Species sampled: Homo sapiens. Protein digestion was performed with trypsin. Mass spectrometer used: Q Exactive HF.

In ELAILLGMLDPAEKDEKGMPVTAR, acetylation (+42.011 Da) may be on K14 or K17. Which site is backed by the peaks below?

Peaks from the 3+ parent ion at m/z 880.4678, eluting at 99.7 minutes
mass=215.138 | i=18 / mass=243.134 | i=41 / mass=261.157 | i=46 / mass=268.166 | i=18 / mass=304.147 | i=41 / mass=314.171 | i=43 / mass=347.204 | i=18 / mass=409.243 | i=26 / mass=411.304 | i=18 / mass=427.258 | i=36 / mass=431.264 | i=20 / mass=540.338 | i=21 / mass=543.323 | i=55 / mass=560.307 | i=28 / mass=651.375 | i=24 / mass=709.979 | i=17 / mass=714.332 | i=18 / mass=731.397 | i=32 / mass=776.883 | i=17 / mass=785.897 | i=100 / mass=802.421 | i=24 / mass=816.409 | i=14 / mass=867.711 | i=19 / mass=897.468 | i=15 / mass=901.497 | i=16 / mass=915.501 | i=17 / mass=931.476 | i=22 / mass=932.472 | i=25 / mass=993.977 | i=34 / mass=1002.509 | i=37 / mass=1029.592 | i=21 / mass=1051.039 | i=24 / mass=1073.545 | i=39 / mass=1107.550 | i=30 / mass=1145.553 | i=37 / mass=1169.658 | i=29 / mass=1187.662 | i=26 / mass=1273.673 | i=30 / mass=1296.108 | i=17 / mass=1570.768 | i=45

Supporting ion data: y8 at 901.497 and y10 at 1145.553. Fit: K17, not K14. K17 is the site: ELAILLGMLDPAEKDEK[+42.0106]GMPVTAR.

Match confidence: 0.98
What each peak is:
y3 347.204
y5 543.323
y7 731.397
y8 901.497
y10 1145.553
y11 1273.673
y14 1570.768
y14^2 785.897
y18^2 993.977
b2 243.134
b3 314.171
b4 427.258
b5 540.338
y14-18^2 776.883
b4-18 409.243
a2 215.138